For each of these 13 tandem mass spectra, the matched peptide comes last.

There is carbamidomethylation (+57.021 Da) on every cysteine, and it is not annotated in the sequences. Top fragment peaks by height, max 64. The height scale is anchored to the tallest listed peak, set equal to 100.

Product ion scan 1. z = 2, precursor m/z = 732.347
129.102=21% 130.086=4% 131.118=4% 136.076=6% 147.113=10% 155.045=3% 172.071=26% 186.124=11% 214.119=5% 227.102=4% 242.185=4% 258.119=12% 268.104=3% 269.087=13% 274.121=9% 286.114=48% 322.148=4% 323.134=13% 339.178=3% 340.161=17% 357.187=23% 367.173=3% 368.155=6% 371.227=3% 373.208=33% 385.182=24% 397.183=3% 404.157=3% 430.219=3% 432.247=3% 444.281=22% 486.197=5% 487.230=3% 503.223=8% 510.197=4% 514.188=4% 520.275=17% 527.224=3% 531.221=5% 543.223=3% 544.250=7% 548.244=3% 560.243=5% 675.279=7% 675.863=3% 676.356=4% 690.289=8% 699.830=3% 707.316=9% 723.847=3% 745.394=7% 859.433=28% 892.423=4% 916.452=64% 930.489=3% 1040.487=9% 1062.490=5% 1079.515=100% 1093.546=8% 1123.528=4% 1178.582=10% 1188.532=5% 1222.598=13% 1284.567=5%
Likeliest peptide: GNNVYGPNQFPEK [0.99]
Monoisotopic mass: 1462.6841 Da
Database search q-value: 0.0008
Fragment assignments: 129.102 is y1-H2O, 130.086 is y1-NH3, 136.076 is Y immonium, 147.113 is y1, 155.045 is b2-NH3, 172.071 is b2, 186.124 is int(NV-CO), 214.119 is int(NV), 227.102 is int(PE), 258.119 is a3, 268.104 is b3-H2O, 269.087 is b3-NH3, 286.114 is b3, 340.161 is int(PNQ), 357.187 is a4, 367.173 is b4-H2O, 368.155 is b4-NH3, 373.208 is y3, 385.182 is b4, 397.183 is int(GPNQ), 430.219 is y7 2+, 487.230 is int(PNQF), 520.275 is y4, 531.221 is b5-NH3, 548.244 is b5, 859.433 is y7, 916.452 is y8, 1062.490 is y9-NH3, 1079.515 is y9, 1178.582 is y10, 1188.532 is b11

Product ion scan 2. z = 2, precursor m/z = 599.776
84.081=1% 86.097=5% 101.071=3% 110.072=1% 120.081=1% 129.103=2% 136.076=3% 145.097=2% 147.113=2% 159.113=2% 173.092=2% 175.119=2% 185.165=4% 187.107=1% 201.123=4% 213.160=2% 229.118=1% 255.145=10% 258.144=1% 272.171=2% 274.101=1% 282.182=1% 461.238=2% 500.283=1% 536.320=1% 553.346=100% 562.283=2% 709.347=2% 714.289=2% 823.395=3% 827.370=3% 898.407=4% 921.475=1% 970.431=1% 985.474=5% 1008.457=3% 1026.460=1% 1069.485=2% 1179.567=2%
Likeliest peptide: DLM[Oxidation]NFTGEQK [0.90]
Monoisotopic mass: 1197.5336 Da
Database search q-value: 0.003
Fragment assignments: 84.081 is K-NH3 immonium, 86.097 is L/I immonium, 101.071 is Q immonium, 120.081 is F immonium, 129.103 is y1-H2O, 147.113 is y1, 201.123 is a2, 229.118 is b2, 258.144 is y2-NH3, 461.238 is y4, 562.283 is y5, 709.347 is y6, 823.395 is y7, 970.431 is y8

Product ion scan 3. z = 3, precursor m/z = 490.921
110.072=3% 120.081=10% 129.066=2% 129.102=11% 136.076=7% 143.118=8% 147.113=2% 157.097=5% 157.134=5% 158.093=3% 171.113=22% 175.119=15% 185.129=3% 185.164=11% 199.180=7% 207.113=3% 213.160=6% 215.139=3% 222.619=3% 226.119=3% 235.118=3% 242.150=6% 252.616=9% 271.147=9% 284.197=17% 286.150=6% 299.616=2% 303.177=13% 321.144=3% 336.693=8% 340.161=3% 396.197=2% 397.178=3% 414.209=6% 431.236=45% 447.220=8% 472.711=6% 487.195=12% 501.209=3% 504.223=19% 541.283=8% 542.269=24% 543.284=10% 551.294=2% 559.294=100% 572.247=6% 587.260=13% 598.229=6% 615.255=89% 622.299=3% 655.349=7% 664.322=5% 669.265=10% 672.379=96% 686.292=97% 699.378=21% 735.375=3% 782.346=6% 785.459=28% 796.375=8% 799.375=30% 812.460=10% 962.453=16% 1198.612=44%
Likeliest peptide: NPQM[Oxidation]QALLQQQR [0.99]
Monoisotopic mass: 1469.7409 Da
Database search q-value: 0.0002
Fragment assignments: 157.134 is int(AL-CO), 158.093 is y1-NH3, 175.119 is y1, 185.129 is int(AL), 226.119 is int(PQ), 242.150 is int(LQ), 286.150 is y2-NH3, 303.177 is y2, 336.693 is y5 2+, 340.161 is b3, 414.209 is y3-NH3, 431.236 is y3, 487.195 is b4, 501.209 is int(PQM[Oxidation]Q), 541.283 is y4-H2O, 542.269 is y4-NH3, 559.294 is y4, 572.247 is int(PQM[Oxidation]QA), 587.260 is a5, 598.229 is b5-NH3, 615.255 is b5, 655.349 is y5-NH3, 669.265 is b6-NH3, 672.379 is y5, 686.292 is b6, 735.375 is b7-CH4SO, 782.346 is b7-NH3, 785.459 is y6, 799.375 is b7

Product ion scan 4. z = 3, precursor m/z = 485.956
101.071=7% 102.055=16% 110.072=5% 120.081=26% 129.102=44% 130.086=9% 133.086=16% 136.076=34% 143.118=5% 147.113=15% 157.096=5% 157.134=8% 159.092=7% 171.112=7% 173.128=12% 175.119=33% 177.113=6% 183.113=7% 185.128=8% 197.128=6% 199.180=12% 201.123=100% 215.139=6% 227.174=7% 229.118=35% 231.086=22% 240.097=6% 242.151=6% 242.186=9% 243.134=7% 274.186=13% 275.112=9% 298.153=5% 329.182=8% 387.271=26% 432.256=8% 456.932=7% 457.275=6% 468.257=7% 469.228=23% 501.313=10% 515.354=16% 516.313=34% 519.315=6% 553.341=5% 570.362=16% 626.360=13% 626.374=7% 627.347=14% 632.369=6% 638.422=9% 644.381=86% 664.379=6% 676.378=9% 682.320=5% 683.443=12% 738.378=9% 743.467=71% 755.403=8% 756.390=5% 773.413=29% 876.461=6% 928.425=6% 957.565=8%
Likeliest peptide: LKLSQLEQELVR [0.99]
Monoisotopic mass: 1454.8457 Da
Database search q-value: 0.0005
Fragment assignments: 101.071 is Q immonium, 102.055 is E immonium, 175.119 is y1, 242.186 is b2, 274.186 is y2, 329.182 is int(LSQ), 387.271 is y3, 457.275 is int(KLSQ), 516.313 is y4, 570.362 is b5, 626.360 is y5-H2O, 627.347 is y5-NH3, 632.369 is b11-H2O 2+, 683.443 is b6, 755.403 is y6-H2O, 756.390 is y6-NH3, 773.413 is y6

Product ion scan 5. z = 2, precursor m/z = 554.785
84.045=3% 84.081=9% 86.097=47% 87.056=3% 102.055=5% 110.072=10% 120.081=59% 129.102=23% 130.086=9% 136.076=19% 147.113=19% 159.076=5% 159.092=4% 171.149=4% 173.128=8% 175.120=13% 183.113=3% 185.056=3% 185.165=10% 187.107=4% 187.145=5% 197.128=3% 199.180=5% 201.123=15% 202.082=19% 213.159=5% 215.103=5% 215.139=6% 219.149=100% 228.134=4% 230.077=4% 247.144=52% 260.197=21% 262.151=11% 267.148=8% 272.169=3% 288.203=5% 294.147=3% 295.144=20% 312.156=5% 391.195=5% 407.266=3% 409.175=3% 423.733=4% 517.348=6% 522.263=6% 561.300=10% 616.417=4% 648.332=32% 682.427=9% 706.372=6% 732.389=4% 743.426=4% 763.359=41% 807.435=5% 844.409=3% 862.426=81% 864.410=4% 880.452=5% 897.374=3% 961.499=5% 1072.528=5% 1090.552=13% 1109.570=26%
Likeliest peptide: FVVDSGIESR [0.99]
Monoisotopic mass: 1107.5560 Da
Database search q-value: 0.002
Fragment assignments: 84.045 is E-H2O immonium, 86.097 is L/I immonium, 102.055 is E immonium, 120.081 is F immonium, 175.120 is y1, 187.107 is int(VD-CO), 215.103 is int(VD), 219.149 is a2, 247.144 is b2, 262.151 is y2, 391.195 is y3, 561.300 is y5, 648.332 is y6, 763.359 is y7, 844.409 is y8-H2O, 862.426 is y8, 961.499 is y9

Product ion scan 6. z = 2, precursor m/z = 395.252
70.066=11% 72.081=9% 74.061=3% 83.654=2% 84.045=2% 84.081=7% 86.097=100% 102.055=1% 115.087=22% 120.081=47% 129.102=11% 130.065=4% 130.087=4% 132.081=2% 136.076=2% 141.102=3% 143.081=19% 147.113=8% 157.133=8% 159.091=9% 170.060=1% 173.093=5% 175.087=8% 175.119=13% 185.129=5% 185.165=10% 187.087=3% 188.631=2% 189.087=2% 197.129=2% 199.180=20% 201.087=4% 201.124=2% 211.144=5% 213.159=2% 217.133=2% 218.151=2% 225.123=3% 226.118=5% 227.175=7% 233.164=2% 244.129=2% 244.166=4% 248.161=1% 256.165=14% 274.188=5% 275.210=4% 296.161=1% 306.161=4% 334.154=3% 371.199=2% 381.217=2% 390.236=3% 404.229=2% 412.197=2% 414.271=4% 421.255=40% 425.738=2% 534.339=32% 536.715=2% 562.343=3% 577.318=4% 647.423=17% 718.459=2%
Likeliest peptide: AALLFVR [0.99]
Monoisotopic mass: 788.4909 Da
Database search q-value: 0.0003
Fragment assignments: 72.081 is V immonium, 86.097 is L/I immonium, 115.087 is a2, 120.081 is F immonium, 143.081 is b2, 157.133 is int(AL-CO), 175.119 is y1, 185.129 is int(AL), 199.180 is int(LL-CO), 227.175 is int(LL), 256.165 is b3, 274.188 is y2, 404.229 is y3-NH3, 421.255 is y3, 534.339 is y4, 647.423 is y5, 718.459 is y6

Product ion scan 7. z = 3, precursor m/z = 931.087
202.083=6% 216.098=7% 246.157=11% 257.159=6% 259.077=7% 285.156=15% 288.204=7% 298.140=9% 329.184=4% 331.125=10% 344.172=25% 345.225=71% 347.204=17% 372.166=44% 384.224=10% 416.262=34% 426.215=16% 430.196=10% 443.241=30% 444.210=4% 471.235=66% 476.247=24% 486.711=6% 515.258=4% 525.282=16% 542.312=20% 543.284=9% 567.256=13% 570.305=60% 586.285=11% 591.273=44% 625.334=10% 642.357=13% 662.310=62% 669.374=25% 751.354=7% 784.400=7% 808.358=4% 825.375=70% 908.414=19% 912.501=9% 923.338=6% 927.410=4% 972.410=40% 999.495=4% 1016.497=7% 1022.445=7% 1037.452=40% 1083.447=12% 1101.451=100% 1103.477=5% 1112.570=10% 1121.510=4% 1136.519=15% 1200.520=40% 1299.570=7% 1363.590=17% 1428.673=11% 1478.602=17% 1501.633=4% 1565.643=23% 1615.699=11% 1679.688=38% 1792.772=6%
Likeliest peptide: GGAWVVVDSQINSDYVEM[Oxidation]YADETAR [0.99]
Monoisotopic mass: 2790.2443 Da
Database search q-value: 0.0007
Fragment assignments: 202.083 is int(NS), 216.098 is int(SQ), 246.157 is y2, 329.184 is int(SQI), 331.125 is int(DSQ), 344.172 is a4, 347.204 is y3, 372.166 is b4, 430.196 is int(VDSQ), 443.241 is a5, 444.210 is int(DSQI), 471.235 is b5, 476.247 is y4, 486.711 is y8 2+, 542.312 is a6, 570.305 is b6, 591.273 is y5, 662.310 is y6, 669.374 is b7, 784.400 is b8, 825.375 is y7, 908.414 is y8-CH4SO, 972.410 is y8, 999.495 is b10, 1037.452 is y9-CH4SO, 1083.447 is y9-H2O, 1101.451 is y9, 1112.570 is b11, 1136.519 is y10-CH4SO, 1200.520 is y10, 1363.590 is y11, 1428.673 is b14, 1478.602 is y12, 1565.643 is y13, 1679.688 is y14, 1792.772 is y15

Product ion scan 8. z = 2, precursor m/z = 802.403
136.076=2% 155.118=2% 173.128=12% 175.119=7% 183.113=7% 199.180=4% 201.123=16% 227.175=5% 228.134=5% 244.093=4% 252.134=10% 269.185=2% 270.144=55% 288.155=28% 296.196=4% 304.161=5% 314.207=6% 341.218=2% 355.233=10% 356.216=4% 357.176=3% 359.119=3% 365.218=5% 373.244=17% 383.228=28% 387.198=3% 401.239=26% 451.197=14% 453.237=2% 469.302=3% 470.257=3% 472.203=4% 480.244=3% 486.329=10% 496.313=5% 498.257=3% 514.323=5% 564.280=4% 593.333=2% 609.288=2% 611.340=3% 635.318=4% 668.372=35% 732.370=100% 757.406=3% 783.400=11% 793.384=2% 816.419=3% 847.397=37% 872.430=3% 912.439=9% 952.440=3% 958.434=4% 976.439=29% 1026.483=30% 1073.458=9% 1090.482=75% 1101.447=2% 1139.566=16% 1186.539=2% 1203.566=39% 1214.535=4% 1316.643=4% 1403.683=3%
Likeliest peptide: LSSLLNEDPAIM[Oxidation]ER [0.99]
Monoisotopic mass: 1602.7923 Da
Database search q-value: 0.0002
Fragment assignments: 173.128 is a2, 175.119 is y1, 183.113 is b2-H2O, 199.180 is int(LL-CO), 201.123 is b2, 227.175 is int(LL), 228.134 is int(LN), 244.093 is int(NE), 270.144 is b3-H2O, 288.155 is b3, 296.196 is int(SLL-H2O), 304.161 is y2, 314.207 is int(SLL), 341.218 is int(LLN), 357.176 is int(LNE), 359.119 is int(NED), 373.244 is a4, 383.228 is b4-H2O, 387.198 is y3-CH4SO, 401.239 is b4, 451.197 is y3, 470.257 is int(LLNE), 472.203 is int(LNED), 486.329 is a5, 496.313 is b5-H2O, 514.323 is b5, 564.280 is y4, 611.340 is b6-NH3, 635.318 is y5, 668.372 is y6-CH4SO, 732.370 is y6, 757.406 is b7, 783.400 is y7-CH4SO, 847.397 is y7, 872.430 is b8, 912.439 is y8-CH4SO, 958.434 is y8-H2O, 976.439 is y8, 1026.483 is y9-CH4SO, 1073.458 is y9-NH3, 1090.482 is y9, 1139.566 is y10-CH4SO, 1186.539 is y10-NH3, 1203.566 is y10, 1316.643 is y11, 1403.683 is y12

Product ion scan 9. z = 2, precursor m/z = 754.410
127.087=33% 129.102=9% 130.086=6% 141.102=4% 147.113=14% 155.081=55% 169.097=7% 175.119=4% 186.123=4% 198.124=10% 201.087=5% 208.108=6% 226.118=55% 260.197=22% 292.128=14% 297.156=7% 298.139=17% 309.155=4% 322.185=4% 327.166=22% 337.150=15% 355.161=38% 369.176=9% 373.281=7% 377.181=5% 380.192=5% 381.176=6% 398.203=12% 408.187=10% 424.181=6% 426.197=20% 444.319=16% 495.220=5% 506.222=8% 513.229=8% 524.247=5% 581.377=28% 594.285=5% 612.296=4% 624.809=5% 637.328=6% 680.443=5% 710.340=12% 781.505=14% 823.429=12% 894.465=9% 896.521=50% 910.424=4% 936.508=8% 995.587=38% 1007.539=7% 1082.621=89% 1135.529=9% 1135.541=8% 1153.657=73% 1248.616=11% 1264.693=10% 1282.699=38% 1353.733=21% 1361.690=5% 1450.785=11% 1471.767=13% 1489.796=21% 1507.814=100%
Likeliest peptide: GPAEASVDTVHAILK [0.99]
Monoisotopic mass: 1506.8042 Da
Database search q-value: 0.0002
Organism: Arabidopsis thaliana
Fragment assignments: 127.087 is a2, 129.102 is y1-H2O, 130.086 is y1-NH3, 141.102 is int(PA-CO), 147.113 is y1, 155.081 is b2, 169.097 is int(PA), 198.124 is a3, 201.087 is int(AE), 208.108 is b3-H2O, 226.118 is b3, 260.197 is y2, 298.139 is int(PAE), 322.185 is int(HAI), 327.166 is a4, 337.150 is b4-H2O, 355.161 is b4, 369.176 is int(PAEA), 373.281 is y3, 398.203 is a5, 408.187 is b5-H2O, 426.197 is b5, 444.319 is y4, 495.220 is b6-H2O, 513.229 is b6, 581.377 is y5, 594.285 is b7-H2O, 612.296 is b7, 624.809 is b13 2+, 680.443 is y6, 896.521 is y8, 995.587 is y9, 1082.621 is y10, 1135.541 is b12, 1153.657 is y11, 1248.616 is b13, 1264.693 is y12-H2O, 1282.699 is y12, 1353.733 is y13, 1361.690 is b14, 1450.785 is y14, 1507.814 is parent

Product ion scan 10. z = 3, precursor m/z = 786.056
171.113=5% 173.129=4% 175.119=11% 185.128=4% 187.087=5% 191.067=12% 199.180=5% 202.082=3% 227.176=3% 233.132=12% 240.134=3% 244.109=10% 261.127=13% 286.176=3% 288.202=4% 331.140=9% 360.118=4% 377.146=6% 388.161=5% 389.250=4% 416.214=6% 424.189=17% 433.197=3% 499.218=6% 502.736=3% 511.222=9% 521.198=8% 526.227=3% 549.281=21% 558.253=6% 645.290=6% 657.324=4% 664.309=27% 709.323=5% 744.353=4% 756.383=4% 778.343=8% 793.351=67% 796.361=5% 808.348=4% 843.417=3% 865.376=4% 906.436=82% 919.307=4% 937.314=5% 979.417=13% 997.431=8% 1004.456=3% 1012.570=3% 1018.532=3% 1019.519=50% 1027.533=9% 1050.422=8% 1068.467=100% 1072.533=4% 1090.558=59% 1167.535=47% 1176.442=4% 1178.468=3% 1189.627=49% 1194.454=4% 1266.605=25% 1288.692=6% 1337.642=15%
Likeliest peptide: M[Oxidation]LYSPTSSNAVVAILEDCTIR [0.99]
Monoisotopic mass: 2355.1450 Da
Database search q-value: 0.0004
Fragment assignments: 171.113 is int(AV), 175.119 is y1, 185.128 is int(AI), 199.180 is int(IL-CO), 202.082 is int(SN), 227.176 is int(IL), 233.132 is a2, 261.127 is b2, 288.202 is y2, 389.250 is y3, 424.189 is b3, 511.222 is b4, 549.281 is y4, 558.253 is int(PTSSNA), 664.309 is y5, 709.323 is b6, 778.343 is b7-H2O, 793.351 is y6, 796.361 is b7, 865.376 is b8-H2O, 906.436 is y7, 979.417 is b9-H2O, 997.431 is b9, 1019.519 is y8, 1068.467 is b10, 1090.558 is y9, 1167.535 is b11, 1189.627 is y10, 1266.605 is b12, 1288.692 is y11, 1337.642 is b13

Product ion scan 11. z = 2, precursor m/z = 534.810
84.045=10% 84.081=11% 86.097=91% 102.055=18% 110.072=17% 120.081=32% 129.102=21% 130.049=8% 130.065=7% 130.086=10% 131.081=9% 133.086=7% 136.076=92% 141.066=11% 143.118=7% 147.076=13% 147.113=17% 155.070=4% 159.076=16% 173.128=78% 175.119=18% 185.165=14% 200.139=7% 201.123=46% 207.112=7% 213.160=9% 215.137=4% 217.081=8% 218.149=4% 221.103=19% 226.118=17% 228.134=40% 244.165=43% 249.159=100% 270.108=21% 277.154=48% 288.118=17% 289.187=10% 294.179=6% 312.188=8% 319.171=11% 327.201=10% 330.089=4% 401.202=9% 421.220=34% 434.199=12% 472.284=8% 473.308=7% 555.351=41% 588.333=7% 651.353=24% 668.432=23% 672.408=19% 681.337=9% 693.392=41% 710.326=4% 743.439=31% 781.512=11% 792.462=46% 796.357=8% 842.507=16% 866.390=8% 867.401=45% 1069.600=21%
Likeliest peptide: YLVGYALAAK [0.99]
Monoisotopic mass: 1067.6015 Da
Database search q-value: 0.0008
Organism: Arabidopsis thaliana
Fragment assignments: 84.081 is K-NH3 immonium, 86.097 is L/I immonium, 129.102 is y1-H2O, 130.086 is y1-NH3, 136.076 is Y immonium, 147.113 is y1, 200.139 is y2-H2O, 201.123 is y2-NH3, 218.149 is y2, 249.159 is a2, 277.154 is b2, 289.187 is y3, 327.201 is int(ALAA), 473.308 is y5, 693.392 is y7, 792.462 is y8

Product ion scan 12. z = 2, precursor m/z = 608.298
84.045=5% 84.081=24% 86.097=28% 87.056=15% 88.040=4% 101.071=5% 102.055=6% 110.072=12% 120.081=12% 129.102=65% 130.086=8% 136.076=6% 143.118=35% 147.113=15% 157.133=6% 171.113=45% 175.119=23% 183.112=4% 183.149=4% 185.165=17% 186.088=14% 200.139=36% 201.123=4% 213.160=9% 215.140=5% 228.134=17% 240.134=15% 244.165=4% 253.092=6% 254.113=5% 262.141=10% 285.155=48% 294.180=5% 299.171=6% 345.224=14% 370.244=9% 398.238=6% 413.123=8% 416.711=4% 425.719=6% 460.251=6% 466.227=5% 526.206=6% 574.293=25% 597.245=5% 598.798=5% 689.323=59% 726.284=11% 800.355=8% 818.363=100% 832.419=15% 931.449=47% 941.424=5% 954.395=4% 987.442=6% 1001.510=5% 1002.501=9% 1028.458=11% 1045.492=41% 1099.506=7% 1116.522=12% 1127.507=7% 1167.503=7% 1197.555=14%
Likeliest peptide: VANLEDNDAVR [0.99]
Monoisotopic mass: 1214.5891 Da
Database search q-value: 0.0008
Organism: Arabidopsis thaliana
Fragment assignments: 84.045 is E-H2O immonium, 86.097 is L/I immonium, 87.056 is N immonium, 88.040 is D immonium, 102.055 is E immonium, 143.118 is a2, 171.113 is b2, 175.119 is y1, 186.088 is int(AN), 200.139 is int(NL-CO), 228.134 is int(NL), 285.155 is b3, 299.171 is int(ANL), 345.224 is y3, 370.244 is a4, 398.238 is b4, 460.251 is y4, 466.227 is y8 2+, 574.293 is y5, 689.323 is y6, 800.355 is y7-H2O, 818.363 is y7, 931.449 is y8, 1028.458 is y9-NH3, 1045.492 is y9, 1099.506 is y10-NH3, 1116.522 is y10

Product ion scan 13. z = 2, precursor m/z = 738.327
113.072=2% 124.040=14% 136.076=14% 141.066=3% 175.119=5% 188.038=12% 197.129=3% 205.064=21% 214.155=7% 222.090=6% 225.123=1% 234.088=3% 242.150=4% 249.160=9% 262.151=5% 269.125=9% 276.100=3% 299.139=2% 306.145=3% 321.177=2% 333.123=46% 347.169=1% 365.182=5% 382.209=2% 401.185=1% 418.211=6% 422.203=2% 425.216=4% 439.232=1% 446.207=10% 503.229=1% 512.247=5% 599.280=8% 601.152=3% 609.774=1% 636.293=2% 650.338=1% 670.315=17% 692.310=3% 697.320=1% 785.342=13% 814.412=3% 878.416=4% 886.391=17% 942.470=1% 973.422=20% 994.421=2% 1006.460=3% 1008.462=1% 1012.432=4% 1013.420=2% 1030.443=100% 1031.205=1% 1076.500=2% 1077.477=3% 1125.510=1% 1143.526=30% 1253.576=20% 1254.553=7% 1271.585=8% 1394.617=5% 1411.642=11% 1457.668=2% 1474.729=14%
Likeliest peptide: GM[Oxidation]QLGSTDASSYSR [0.99]
Monoisotopic mass: 1474.6358 Da
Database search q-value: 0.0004
Fragment assignments: 136.076 is Y immonium, 141.066 is b2-CH4SO, 175.119 is y1, 205.064 is b2, 214.155 is int(QL-CO), 242.150 is int(QL), 262.151 is y2, 269.125 is b3-CH4SO, 276.100 is int(M[Oxidation]Q), 333.123 is b3, 382.209 is b4-CH4SO, 418.211 is a4, 425.216 is y3, 439.232 is b5-CH4SO, 446.207 is b4, 503.229 is b5, 512.247 is y4, 599.280 is y5, 636.293 is y12 2+, 670.315 is y6, 785.342 is y7, 886.391 is y8, 973.422 is y9, 1012.432 is y10-H2O, 1013.420 is y10-NH3, 1030.443 is y10, 1125.510 is y11-H2O, 1143.526 is y11, 1253.576 is y12-H2O, 1254.553 is y12-NH3, 1271.585 is y12

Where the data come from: This one is from Arabidopsis thaliana. Roots labeled with 150 µM biotin for 1 h; streptavidin bead enrichment of biotinylated proteins, SDS-PAGE in-gel trypsin digest, C18 StageTip cleanup; nanoLC-MS/MS on Q Exactive HF, DDA top10 HCD. Proteolysis was carried out with trypsin. Acquired on Q Exactive HF. Peaks come from MaxQuant's processed lists, in which most multiply charged fragments are given as 1+.